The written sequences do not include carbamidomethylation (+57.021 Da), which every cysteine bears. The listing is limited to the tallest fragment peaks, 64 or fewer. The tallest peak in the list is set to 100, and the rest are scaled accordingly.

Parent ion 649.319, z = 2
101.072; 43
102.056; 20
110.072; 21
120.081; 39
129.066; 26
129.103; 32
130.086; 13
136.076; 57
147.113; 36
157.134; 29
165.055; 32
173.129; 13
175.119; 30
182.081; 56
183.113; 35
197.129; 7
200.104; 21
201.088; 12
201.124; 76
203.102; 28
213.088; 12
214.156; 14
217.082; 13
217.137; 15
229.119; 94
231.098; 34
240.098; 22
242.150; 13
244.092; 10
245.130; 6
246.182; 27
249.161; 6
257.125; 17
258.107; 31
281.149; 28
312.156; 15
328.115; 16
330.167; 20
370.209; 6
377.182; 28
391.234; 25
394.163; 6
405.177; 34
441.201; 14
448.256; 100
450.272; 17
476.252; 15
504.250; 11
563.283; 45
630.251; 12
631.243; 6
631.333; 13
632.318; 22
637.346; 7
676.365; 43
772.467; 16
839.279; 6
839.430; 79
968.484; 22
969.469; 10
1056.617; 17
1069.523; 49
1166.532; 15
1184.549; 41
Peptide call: IDTEYLDGPFK
How sure: 99%
Alternatives: none
Molecular formula: C60H88N12O20 | Monoisotopic mass: 1296.6238 Da | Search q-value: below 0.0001 | Precursor neutral mass: 1296.623 Da | Order not shown by the fragments: P9-F10
Peak assignments:
102.056	imm. E
120.081	imm. F
129.103	y1-H2O
130.086	y1-NH3
136.076	imm. Y
147.113	y1
201.124	a2
203.102	internal TE-CO
213.088	internal TE-H2O
217.082	internal DT
229.119	b2
231.098	internal TE
245.130	internal PF
312.156	b3-H2O
330.167	b3
391.234	y3
394.163	internal TEY
441.201	b4-H2O
448.256	y4
563.283	y5
676.365	y6
839.430	y7
1069.523	y9
1166.532	y10-H2O
1184.549	y10

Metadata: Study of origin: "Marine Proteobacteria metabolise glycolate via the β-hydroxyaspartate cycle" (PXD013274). Taxon: Paracoccus denitrificans PD1222. The sample: strain: PD1222; material: cells; time: mid-exponential phase; extract: SDS lysate, tryptic peptides (SP3). For digestion, trypsin was used. Analysis was carried out on Q Exactive.